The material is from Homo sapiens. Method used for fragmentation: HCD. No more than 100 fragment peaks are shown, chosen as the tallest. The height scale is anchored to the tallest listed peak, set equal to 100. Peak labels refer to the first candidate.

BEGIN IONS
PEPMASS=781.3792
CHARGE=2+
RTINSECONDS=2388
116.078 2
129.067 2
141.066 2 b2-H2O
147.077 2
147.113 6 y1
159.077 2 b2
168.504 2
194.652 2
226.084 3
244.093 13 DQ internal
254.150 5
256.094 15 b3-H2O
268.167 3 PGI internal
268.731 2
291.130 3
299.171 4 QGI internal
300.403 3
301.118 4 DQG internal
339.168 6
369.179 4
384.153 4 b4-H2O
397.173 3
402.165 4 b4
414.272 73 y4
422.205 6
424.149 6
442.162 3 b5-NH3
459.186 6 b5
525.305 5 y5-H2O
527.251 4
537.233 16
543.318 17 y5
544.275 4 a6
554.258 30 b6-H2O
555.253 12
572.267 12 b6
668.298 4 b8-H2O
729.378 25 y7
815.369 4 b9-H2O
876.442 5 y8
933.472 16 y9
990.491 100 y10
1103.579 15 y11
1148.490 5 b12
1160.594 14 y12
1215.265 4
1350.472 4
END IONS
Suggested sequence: GTDQGIGGFGEEPGIK (confidence 99%)
Precursor mass error: +1.2 ppm
Species: Homo sapiens
Precursor neutral mass: 1560.744 Da
Residues whose order the peaks leave open: G1-T2, D3-Q4, G10-E11, P13-I15